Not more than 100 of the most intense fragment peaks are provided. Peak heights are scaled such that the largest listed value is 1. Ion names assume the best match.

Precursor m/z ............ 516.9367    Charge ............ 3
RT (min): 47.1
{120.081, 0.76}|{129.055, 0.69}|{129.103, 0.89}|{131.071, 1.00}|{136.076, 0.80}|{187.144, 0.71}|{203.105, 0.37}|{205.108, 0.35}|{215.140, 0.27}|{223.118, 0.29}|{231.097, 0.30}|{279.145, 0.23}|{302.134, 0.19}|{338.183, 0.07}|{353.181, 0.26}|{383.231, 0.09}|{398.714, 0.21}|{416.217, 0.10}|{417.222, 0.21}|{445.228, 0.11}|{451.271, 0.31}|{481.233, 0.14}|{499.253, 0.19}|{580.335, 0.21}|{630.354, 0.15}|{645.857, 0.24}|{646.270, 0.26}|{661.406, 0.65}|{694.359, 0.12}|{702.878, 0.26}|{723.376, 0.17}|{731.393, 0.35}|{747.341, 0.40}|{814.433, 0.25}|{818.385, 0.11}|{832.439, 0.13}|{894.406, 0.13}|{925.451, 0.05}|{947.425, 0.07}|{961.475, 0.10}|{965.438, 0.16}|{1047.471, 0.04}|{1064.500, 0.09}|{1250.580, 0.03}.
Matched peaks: 338.183 y(2) +YR, 451.271 y(3) +L, 661.406 y(5) +PI, 580.335 y(9)(2+), 645.857 y(10)(2+) +M, 702.878 y(11)(2+) +N, 731.393 y(12)(2+) +G, 694.359 y(11)-17(2+), 136.076 Y immonium
Assignment: SGNMNLRDPILYR (confidence 99%)
Modified residues: none; Theoretical neutral mass: 1547.7878 Da; Precursor mass error: +0.3 ppm; Intensity explained: 24%; From protein: glutamine--tRNA ligase (PF3D7_1331700, Q8IE10); Position in protein: 435-447; Species: Plasmodium falciparum

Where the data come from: Sampled organism(s): Plasmodium falciparum 3D7. Formaldehyde cross-linked ring-stage parasites, nuclear chromatin sonicated, anti-HA immunoprecipitation of dCas9-3HA, on-bead trypsin/LysC digestion, C18 StageTip desalting; nanoLC-MS/MS data-dependent label-free on Q Exactive HF-X. Experimental condition: strain: 3D7. Digestion: trypsin. Instrument and fragmentation method: Q Exactive HF-X, HCD.